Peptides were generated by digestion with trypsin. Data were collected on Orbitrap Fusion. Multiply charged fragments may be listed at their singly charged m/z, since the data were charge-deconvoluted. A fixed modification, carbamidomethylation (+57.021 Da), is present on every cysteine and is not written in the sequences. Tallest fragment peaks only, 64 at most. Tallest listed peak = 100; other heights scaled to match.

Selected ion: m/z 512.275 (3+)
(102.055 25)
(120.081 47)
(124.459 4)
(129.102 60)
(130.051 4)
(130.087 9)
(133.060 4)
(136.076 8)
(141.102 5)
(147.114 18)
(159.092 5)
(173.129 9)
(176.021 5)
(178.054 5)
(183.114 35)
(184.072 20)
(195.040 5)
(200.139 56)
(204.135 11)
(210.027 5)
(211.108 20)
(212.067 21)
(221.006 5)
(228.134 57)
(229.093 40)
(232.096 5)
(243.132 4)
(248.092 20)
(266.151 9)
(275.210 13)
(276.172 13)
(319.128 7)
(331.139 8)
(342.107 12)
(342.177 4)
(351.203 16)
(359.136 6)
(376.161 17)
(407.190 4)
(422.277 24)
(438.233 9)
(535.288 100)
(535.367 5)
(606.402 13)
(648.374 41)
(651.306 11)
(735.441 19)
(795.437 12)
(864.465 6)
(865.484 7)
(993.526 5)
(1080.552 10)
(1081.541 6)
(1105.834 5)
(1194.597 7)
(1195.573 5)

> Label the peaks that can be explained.
y1 +K (147.114), y2 +K (275.210), y3 +F (422.277), y4 +L (535.367), y5 +A (606.402), y6 +E (735.441), y8 +EE (993.526), y9 +S (1080.552), y10 +N (1194.597), b2 +IN (228.134), y1-H2O (129.102), y1-NH3 (130.087), b2-NH3 (211.108), b4-NH3 (438.233), a2 (200.139), internal-NLN (342.177), E immonium (102.055), F immonium (120.081)

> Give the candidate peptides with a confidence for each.
INLNSEEEALFKK
Reliability: 99%

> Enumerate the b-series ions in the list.
b2.

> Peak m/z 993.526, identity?
The peak at m/z 993.526 comes from y8, that is, the last 8 residues (EEEALFKK), charge 1+.